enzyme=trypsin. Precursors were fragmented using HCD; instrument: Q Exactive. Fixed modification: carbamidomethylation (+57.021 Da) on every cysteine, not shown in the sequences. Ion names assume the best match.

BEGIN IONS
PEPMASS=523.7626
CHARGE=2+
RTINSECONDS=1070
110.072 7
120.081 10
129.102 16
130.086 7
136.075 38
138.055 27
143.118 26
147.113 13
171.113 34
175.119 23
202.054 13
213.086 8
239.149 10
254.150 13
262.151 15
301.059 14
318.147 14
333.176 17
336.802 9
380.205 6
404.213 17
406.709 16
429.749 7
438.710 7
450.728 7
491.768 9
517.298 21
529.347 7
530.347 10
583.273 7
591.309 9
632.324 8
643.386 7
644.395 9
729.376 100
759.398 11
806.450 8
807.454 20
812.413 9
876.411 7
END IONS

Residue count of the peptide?
It has 10 residues.

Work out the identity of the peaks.
y1-H2O 129.102; y1-NH3 130.086; a2 143.118; y1 147.113; b2 171.113; int(PD) 213.086; b3-CH4SO 254.150; b3 318.147; y3 333.176; y4 404.213; y8-CH4SO 2+ 406.709; y8 2+ 438.710; y5 517.298; int(PDLAGE) 583.273; y6 632.324; y7 729.376; y8-CH4SO 812.413; y8 876.411

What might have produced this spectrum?
VAM(+15.99)PDLAGEK
Estimated probability: 99%